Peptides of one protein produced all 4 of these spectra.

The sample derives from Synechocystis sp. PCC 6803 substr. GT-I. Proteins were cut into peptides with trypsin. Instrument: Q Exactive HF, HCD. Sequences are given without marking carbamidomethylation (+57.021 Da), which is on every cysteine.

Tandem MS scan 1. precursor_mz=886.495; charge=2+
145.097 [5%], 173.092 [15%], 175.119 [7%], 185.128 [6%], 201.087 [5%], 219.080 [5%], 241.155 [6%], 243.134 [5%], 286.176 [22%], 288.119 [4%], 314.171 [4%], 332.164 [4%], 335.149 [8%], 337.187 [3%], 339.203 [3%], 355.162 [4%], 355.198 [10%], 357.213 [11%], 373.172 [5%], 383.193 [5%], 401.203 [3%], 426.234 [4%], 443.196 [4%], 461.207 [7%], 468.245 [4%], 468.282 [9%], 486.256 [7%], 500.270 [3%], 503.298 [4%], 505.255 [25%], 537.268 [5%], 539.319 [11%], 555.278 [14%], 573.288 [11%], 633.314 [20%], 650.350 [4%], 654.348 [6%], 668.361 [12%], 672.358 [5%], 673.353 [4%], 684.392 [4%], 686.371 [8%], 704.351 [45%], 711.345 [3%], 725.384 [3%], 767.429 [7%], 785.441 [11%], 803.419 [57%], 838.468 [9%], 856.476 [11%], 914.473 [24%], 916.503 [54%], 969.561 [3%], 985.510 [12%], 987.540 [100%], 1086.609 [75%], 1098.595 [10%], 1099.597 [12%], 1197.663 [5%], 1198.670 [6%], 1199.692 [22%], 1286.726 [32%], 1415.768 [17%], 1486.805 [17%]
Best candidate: TAIAESLVAIVAQGLCR
Estimated confidence: 0.90
Close rivals: none
Peaks accounted for:
- 987.54: y9
- 1086.61: y10
- 803.42: y7
- 916.50: y8
- 704.35: y6
- 1286.73: y12
- 505.26: y4
- 1199.69: y11
- 286.18: b3
- 633.31: y5
- 1415.77: y13
- 1486.81: y14
- 173.09: b2
- 555.28: b6-18
- 668.36: b7-18
- 573.29: b6
- 357.21: b4
- 856.48: b9
- 785.44: b8
- 838.47: b9-18
- 335.15: y2
- 686.37: b7
- 175.12: y1
- 486.26: b5
- 767.43: b8-18
- 185.13: int. AI
- 145.10: a2
- 201.09: int. AE
- 314.17: int. IAE
- 468.25: b5-18
- 288.12: int. AES
- 339.20: b4-18
- 401.20: int. IAES
- 969.56: b10

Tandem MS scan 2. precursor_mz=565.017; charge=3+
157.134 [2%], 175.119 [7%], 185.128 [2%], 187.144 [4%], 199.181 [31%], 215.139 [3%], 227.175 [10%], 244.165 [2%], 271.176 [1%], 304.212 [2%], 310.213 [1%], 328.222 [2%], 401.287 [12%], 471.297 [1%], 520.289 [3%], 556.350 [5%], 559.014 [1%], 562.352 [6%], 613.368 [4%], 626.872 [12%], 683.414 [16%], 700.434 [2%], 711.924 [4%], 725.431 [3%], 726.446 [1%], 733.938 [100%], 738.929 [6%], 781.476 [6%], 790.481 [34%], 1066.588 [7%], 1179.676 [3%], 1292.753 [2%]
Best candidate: ILTLEQLRLPDILR
Estimated confidence: 0.99
Close rivals: none
Peaks accounted for:
- 733.94: y12^2
- 790.48: y13^2
- 199.18: a2
- 683.41: y11^2
- 626.87: y10^2
- 401.29: y3
- 227.18: b2
- 175.12: y1
- 781.48: y13-18^2
- 562.35: y9^2
- 613.37: y5
- 187.14: int. LT-28
- 215.14: int. LT
- 725.43: y12-17^2
- 1292.75: b11
- 328.22: b3
- 271.18: y2-17
- 559.01: p-18^3
- 310.21: b3-18
- 726.45: y6

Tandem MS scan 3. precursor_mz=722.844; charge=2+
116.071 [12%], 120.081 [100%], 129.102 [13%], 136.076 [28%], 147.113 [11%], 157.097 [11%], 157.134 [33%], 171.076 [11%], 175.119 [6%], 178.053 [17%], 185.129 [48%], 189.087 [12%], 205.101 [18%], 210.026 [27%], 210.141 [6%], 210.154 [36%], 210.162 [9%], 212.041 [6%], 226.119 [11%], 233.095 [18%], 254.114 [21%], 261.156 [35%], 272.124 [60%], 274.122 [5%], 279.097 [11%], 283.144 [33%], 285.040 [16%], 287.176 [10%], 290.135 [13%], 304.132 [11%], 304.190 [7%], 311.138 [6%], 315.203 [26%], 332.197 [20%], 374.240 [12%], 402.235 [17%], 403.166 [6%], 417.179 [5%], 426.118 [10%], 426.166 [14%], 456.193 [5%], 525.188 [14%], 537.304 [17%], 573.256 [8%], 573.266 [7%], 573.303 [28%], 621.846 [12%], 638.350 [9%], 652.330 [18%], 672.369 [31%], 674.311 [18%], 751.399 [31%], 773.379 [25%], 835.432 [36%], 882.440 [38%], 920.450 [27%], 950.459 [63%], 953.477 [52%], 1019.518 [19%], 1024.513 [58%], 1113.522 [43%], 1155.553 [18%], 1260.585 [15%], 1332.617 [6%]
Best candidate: STTMAAMVDYINK
Estimated confidence: 0.99
Close rivals: none
Peaks accounted for:
- 272.12: b3-18
- 1024.51: y9
- 953.48: y8
- 882.44: y7
- 261.16: y2
- 751.40: y6
- 136.08: imm(Y)
- 1155.55: y10
- 652.33: y5
- 537.30: y4
- 290.14: b3
- 129.10: y1-18
- 374.24: y3
- 189.09: b2
- 171.08: b2-18
- 147.11: y1
- 304.13: int. TMA
- 403.17: b4-18
- 274.12: int. MAA
- 417.18: int. AMVD
Likely also present: LAFYDYVGNSPAK, 2+, precursor 722.86. Ions: b2 185.13, y3 315.20, b3 332.20, y4 402.24, y6 573.30, y7 672.37, y8 835.43, y9 950.46, y10 1113.52, y11 1260.59

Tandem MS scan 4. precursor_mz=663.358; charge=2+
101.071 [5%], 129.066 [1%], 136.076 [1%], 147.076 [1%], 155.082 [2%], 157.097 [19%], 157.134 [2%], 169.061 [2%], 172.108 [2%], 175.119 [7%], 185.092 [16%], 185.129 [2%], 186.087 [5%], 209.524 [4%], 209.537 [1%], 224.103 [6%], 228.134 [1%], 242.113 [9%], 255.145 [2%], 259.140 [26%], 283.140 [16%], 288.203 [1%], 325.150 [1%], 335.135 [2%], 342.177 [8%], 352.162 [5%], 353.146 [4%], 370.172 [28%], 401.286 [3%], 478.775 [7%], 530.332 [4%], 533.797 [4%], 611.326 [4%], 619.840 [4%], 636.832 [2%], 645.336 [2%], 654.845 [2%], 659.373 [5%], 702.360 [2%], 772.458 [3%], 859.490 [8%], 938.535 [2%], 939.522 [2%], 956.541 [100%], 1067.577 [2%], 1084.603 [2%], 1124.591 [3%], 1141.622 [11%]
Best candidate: SPGQPSLEELIR
Estimated confidence: 0.99
Close rivals: none
Peaks accounted for:
- 956.54: y8
- 370.17: b4
- 157.10: a2
- 283.14: int. PGQ
- 185.09: b2
- 1141.62: y10
- 242.11: b3
- 342.18: a4
- 859.49: y7
- 478.78: y8^2
- 175.12: y1
- 224.10: b3-18
- 101.07: imm(Q)
- 352.16: b4-18
- 659.37: y5
- 186.09: int. GQ
- 611.33: y11-17^2
- 530.33: y4
- 619.84: y11^2
- 533.80: y9-18^2
- 353.15: b4-17
- 772.46: y6
- 1124.59: y10-17
- 401.29: y3
- 155.08: int. PG
- 1084.60: y9
- 938.54: y8-18
- 654.85: p-17^2
- 939.52: y8-17
- 1067.58: y9-17
- 288.20: y2

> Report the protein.
Twitching mobility protein (pilT, P74349).

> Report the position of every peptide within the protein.
SPGQPSLEELIR (74-85), ILTLEQLRLPDILR (179-192), STTMAAMVDYINK (213-225), TAIAESLVAIVAQGLCR (330-346).

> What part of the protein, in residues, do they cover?
The peptides cover 56 of the 428 residues, i.e. 13%.